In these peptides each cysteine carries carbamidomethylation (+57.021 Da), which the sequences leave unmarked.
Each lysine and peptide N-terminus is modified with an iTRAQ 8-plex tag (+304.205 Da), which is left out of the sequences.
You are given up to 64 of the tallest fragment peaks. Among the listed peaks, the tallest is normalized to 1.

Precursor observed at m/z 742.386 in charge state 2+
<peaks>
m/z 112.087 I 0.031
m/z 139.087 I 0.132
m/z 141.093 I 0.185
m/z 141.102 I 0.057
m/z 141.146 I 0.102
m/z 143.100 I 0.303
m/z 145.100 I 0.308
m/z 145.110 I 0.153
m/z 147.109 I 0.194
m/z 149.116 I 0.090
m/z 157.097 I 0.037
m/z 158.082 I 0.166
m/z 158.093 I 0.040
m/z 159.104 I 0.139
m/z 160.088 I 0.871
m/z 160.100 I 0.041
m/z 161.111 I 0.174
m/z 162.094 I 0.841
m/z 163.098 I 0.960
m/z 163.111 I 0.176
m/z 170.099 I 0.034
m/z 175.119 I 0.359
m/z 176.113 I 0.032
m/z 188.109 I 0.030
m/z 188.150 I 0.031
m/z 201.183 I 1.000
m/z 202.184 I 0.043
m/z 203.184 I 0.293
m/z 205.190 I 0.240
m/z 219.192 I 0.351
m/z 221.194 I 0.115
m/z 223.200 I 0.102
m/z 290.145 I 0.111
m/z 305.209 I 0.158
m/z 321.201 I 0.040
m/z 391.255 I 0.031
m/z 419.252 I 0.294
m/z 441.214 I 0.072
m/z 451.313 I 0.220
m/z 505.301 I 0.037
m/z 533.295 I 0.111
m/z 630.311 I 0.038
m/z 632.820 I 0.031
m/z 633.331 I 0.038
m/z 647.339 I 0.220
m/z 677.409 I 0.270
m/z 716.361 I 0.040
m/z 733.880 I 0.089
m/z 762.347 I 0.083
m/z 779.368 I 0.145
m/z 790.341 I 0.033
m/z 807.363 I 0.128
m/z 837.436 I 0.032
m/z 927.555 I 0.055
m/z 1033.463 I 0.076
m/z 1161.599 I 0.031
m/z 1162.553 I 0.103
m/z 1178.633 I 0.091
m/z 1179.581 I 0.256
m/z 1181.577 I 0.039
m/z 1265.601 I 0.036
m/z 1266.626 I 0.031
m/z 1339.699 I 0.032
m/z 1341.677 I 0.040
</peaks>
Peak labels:
m/z 451.313: y1 +K
m/z 677.409: y3 +PE
m/z 837.436: y4 +C
m/z 419.252: b1 +N
m/z 533.295: b2 +N
m/z 647.339: b3 +N
m/z 807.363: b4 +C
m/z 1033.463: b6 +PE
m/z 630.311: b3-NH3
m/z 790.341: b4-NH3
m/z 391.255: a1
m/z 505.301: a2
m/z 779.368: a4
m/z 733.880: precursor-NH3++
m/z 305.209: intact tag
Possible sequences:
#1 NNNCPEK | 90%
Modified residues: only the fixed ones; Chemical formula: C47[13C]14H102N18[15N]2O20S; Theoretical neutral mass: 1482.7710 Da; Explained intensity: 18%; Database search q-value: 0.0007; Organism: Homo sapiens

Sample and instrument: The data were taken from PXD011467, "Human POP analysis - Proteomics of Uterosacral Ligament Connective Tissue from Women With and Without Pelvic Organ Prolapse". The sample analysed here came from Homo sapiens. Conditions of this sample: material: uterosacral ligament connective tissue. Proteolysis: trypsin. The instrument was Q Exactive.